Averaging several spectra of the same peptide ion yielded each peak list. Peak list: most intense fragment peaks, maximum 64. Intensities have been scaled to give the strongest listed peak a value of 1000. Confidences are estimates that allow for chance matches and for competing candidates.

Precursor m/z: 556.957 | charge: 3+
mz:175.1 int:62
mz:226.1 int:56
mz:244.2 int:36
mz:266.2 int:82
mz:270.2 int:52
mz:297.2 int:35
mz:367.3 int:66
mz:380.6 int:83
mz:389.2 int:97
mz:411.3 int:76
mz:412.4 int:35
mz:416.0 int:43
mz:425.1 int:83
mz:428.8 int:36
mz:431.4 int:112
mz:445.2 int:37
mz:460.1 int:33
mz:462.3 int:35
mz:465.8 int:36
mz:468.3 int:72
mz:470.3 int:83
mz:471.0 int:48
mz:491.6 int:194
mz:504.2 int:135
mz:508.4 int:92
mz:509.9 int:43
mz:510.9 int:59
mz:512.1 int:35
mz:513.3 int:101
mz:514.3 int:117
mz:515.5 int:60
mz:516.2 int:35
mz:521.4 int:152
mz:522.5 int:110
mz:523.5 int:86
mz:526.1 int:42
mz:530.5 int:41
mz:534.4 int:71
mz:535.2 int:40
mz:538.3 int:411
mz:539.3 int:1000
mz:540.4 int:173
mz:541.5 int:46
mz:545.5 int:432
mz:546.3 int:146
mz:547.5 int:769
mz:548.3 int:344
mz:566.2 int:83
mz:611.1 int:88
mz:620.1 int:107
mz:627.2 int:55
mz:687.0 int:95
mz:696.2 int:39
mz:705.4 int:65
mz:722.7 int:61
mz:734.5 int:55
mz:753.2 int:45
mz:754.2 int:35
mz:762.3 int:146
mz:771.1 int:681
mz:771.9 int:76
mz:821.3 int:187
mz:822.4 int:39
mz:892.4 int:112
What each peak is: 546.3 is y5; 734.5 is y7; 821.3 is y8; 411.3 is y8++; 892.4 is y9; 566.2 is y11++; 687.0 is y13++; 771.1 is y15++; 514.3 is y15+++; 226.1 is b2; 297.2 is b3; 539.3 is b5; 270.2 is b5++; 389.2 is b7++; 425.1 is b8++; 468.3 is b9++; 620.1 is b12++; 470.3 is b14+++; 508.4 is b15+++ or y15-H2O+++; 540.4 is b5 isotope; 822.4 is y8 isotope
Likeliest peptide: KPAIETHASTSDVANK
Estimated probability: 0.99
Mods: none
Calculated mass: 1667.8479 Da
Protein: Exosome complex exonuclease rrp6 (rrp6, Q10146)
Position in protein: 102-117
Taxon: Schizosaccharomyces pombe

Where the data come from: Source species: Schizosaccharomyces pombe. Fragmentation was carried out by CID. Fragment masses are of low resolution, good to about 0.5 m/z.